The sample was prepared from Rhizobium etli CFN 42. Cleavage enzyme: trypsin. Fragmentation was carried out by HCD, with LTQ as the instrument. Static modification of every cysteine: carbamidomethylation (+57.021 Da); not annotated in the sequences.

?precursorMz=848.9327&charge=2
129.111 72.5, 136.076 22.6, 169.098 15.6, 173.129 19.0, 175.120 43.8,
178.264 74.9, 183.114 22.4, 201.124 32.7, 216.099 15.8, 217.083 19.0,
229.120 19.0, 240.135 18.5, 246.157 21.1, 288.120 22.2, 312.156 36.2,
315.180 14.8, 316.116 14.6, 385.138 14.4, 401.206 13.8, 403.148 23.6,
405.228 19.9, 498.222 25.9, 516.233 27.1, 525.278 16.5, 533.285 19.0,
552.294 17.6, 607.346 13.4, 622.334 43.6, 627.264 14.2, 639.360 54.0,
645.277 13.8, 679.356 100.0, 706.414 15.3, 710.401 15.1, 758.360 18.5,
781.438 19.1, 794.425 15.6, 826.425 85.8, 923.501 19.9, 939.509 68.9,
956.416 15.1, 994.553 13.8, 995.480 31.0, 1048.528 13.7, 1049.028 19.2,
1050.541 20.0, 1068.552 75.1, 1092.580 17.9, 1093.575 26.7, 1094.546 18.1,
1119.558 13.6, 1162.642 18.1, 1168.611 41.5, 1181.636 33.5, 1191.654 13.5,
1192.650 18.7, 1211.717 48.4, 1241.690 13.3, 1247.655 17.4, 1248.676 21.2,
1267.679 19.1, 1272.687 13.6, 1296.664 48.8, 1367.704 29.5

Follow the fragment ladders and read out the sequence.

Precursor m/z = 848.9327, charge = 2+, neutral mass = 1695.851 Da.

Starting from water plus a proton (19.018), the y series reads from the C-terminus:
y 525.278: +506.260 = unidentified residues
y 622.334: +97.056 = P
y 679.356: +57.022 = G
y 826.425: +147.069 = F
y 939.509: +113.084 = L/I
y 1068.552: +129.043 = E
y 1181.636: +113.084 = L/I
y 1296.664: +115.028 = D
y 1367.704: +71.040 = A
Step from the last y ion to MH+: 329.15 = unidentified residues

b ladder, read from the N-terminal end, beginning with a proton (1.007):
b2 201.124: +200.117 = a gap that could be L/I + S, or T + V
b4 401.206: +200.082 = a gap that could be A + E
b5 516.233: +115.027 = D
b7 758.360: +242.127 = a gap that could be E + L/I, or K + N

Between the cleavages of b 201.124 and y 1367.704, by the precursor mass: 129.04 = E

These steps get as far as {200.117}EADLELFGP{506.260}, leaving the gaps open. L stands for leucine or isoleucine, which have the same mass.

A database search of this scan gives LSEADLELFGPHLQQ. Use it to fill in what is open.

LS accounts for the 200.117 gap (calc. 200.116).
HLQQ accounts for the 506.260 gap (calc. 506.260).
Its calculated mass is 1695.847 Da, and the precursor gives 1695.851.

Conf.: very strong, 99%
Peak identities: 173.129 -> a2; 183.114 -> b2-H2O; 201.124 -> b2; 217.083 -> int SE; 229.120 -> int DL; 288.120 -> int SEA; 312.156 -> b3-H2O; 316.116 -> int EAD; 401.206 -> b4; 403.148 -> int SEAD; 405.228 -> int GPHL; 498.222 -> b5-H2O; 516.233 -> b5; 525.278 -> y4; 622.334 -> y5; 679.356 -> y6; 758.360 -> b7; 826.425 -> y7; 939.509 -> y8; 1050.541 -> y9-H2O; 1068.552 -> y9; 1181.636 -> y10; 1296.664 -> y11; 1367.704 -> y12